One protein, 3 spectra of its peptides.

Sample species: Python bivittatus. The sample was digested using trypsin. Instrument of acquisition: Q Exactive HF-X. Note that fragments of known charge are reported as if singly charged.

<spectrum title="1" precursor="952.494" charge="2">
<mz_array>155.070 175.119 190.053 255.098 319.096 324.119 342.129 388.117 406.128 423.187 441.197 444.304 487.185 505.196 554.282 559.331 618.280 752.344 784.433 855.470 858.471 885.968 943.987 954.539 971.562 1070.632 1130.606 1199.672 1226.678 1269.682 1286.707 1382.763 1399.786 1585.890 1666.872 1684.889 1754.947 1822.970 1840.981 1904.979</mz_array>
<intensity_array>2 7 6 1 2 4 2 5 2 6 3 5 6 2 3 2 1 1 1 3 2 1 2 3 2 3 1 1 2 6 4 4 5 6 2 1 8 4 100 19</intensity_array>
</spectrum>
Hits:
1) [+42.0106]-M[+15.9949]ESVLSEVVALEDLRR, 0.99
Identified fragments:
m/z 175.12: y1
m/z 190.05: b1
m/z 1269.68: y11-NH3
m/z 1585.89: y14
m/z 487.19: b4-H2O
m/z 444.30: y3
m/z 1399.79: y12
m/z 388.12: b3-H2O
m/z 1286.71: y11
m/z 1382.76: y12-NH3
m/z 441.20: b4-CH4SO
m/z 1070.63: y9
m/z 954.54: y8-NH3
m/z 855.47: y7-NH3
m/z 554.28: b5-CH4SO
m/z 342.13: b3-CH4SO
m/z 505.20: b4
m/z 319.10: b2
m/z 406.13: b3
m/z 559.33: y4
m/z 943.99: prec-NH3²⁺
m/z 971.56: y8
m/z 255.10: b2-CH4SO
m/z 618.28: b5
m/z 1199.67: y10
m/z 784.43: y6-NH3

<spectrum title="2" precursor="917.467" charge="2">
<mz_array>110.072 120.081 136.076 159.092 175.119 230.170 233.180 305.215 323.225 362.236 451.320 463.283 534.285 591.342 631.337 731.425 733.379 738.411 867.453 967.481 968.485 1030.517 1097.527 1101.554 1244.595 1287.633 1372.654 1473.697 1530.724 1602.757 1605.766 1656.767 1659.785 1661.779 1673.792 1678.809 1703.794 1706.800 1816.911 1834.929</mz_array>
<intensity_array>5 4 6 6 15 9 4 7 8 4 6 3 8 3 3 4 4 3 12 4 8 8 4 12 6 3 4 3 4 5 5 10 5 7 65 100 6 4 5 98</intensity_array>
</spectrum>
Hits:
1) [+304.2071]-GTQFEYAWC[+57.0215]LVR, 0.99
Identified fragments:
m/z 175.12: y1
m/z 1101.55: b7
m/z 867.45: b5
m/z 1030.52: b6
m/z 305.22: cleaved tag
m/z 159.09: immonium W
m/z 136.08: immonium Y
m/z 362.24: b1
m/z 120.08: immonium F
m/z 967.48: y7
m/z 733.38: y5
m/z 463.28: b2
m/z 591.34: b3
m/z 738.41: b4
m/z 1287.63: b8

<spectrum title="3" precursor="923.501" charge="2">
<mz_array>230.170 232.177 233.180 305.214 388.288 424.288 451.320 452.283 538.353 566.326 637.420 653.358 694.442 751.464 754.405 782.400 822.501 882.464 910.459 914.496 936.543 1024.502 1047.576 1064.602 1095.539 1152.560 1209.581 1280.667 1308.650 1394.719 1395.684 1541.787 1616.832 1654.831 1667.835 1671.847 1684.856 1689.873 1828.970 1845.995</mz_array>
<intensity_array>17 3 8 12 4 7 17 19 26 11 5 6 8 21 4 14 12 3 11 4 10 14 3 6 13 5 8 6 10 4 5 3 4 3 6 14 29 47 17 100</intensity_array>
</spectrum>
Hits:
1) [+304.2071]-FNSEQNAGGVSK[+304.2071], 0.99
Identified fragments:
m/z 1846.00: prec
m/z 538.35: y2
m/z 751.46: y5
m/z 452.28: b1
m/z 451.32: y1
m/z 1024.50: b6
m/z 782.40: b4
m/z 1095.54: b7
m/z 822.50: y6
m/z 305.21: cleaved tag
m/z 910.46: b5
m/z 566.33: b2
m/z 1308.65: b10
m/z 936.54: y7
m/z 1209.58: b9
m/z 694.44: y4
m/z 424.29: a1
m/z 1280.67: y10
m/z 653.36: b3
m/z 1064.60: y8
m/z 1152.56: b8
m/z 637.42: y3
m/z 1395.68: b11
m/z 1394.72: y11
m/z 754.41: a4
m/z 914.50: prec-H2O²⁺
m/z 1047.58: y8-NH3
m/z 882.46: a5

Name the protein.
Mitochondrial fission 1 protein (FIS1, A0A9F2R4C5).

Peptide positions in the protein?
MESVLSEVVALEDLRR (1-16), FNSEQNAGGVSK (21-32), GTQFEYAWCLVR (33-44).

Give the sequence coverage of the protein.
Sequence coverage is 26% (40 of 152 residues).